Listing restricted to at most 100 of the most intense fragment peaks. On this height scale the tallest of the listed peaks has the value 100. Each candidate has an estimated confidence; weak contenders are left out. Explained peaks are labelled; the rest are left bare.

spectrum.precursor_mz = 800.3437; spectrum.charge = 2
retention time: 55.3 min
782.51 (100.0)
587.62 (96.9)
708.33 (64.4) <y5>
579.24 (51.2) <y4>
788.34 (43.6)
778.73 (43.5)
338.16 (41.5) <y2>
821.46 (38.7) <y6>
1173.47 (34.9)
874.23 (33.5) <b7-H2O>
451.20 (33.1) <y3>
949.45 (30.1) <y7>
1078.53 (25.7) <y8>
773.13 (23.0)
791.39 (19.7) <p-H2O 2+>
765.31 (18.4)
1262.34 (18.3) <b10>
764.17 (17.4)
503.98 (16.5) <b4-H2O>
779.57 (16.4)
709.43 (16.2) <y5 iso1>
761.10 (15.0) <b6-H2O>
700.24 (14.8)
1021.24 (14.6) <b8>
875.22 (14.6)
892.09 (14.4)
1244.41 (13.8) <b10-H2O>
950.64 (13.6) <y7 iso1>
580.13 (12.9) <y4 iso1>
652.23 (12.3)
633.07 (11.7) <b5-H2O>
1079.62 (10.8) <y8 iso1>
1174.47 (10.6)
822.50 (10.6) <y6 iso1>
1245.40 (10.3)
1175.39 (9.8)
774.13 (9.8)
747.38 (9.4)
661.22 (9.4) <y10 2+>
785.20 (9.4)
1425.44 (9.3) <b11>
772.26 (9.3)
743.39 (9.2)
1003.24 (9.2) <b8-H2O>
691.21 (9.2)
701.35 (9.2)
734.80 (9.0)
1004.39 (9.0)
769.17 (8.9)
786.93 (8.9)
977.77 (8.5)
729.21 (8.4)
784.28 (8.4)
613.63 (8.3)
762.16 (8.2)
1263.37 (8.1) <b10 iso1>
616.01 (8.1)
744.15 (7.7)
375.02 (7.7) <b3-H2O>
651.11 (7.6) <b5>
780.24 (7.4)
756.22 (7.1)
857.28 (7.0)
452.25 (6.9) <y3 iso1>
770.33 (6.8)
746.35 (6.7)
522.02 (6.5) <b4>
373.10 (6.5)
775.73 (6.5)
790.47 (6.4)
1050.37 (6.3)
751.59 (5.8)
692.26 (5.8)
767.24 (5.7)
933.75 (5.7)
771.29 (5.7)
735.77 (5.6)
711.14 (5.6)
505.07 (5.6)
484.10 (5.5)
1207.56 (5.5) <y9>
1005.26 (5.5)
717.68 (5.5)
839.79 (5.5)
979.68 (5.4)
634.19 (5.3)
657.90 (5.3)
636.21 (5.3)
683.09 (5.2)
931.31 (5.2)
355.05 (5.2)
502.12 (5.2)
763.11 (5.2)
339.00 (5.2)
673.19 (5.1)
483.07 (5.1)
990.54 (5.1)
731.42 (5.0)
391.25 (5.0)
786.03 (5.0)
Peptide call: EC(+45.99)NEEQLEQIYR
Reliability: almost certain
Modifications: methylthio (MMTS) blocking on C2
Formula: C65H102N18O25S2
Theoretical neutral mass: 1598.6705 Da
Order not shown by the fragments: E1-C2

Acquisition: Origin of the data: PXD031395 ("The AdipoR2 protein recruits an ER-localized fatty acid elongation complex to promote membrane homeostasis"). Organisms in this study: Caenorhabditis elegans and Homo sapiens. Experimental condition: material: whole worms; extract: anti-HA immunoprecipitate; method: Orbitrap Fusion, CID ion trap. Protein cleavage by trypsin. MS2 fragmentation method: CID. Fragment masses are of low resolution, good to about 0.5 m/z.